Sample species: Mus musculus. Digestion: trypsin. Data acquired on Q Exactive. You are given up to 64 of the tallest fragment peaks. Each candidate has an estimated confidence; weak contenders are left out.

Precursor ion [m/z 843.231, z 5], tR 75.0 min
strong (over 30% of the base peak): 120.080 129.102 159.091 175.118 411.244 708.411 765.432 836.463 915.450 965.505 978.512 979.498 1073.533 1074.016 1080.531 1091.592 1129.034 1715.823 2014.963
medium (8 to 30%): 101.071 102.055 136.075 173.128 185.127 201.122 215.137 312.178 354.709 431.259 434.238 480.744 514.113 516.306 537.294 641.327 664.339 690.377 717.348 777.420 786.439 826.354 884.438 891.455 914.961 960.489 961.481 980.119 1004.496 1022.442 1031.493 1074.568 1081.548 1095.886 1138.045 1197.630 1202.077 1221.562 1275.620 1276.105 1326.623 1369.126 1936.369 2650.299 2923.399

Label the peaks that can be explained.
765.432  y7
1091.592  b10
2014.963  y17
836.463  y8
708.411  y6
978.512  b9
120.080  F immonium
1073.533  y18 2+
159.091  W immonium
1715.823  y15
965.505  y9
1129.034  y19-NH3 2+
175.118  y1
411.244  y3
1080.531  y10
2650.299  y22
173.128  internal-SI-CO
777.420  b6
961.481  b9-NH3
354.709  y6 2+
960.489  b9-H2O
136.075  Y immonium
664.339  b5
201.122  internal-SI
914.961  y16 2+
1074.568  b10-NH3
102.055  E immonium
312.178  y2
1369.126  y23 2+
480.744  b9-H2O 2+
185.127  internal-LA
891.455  b8
537.294  b10-H2O 2+
101.071  Q immonium

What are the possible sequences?
KYSVWIGGSILASLSTFQQMWISKQEYDEAGPSIVHR [firm]

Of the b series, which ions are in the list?
b5, b6, b8, b9 and b10.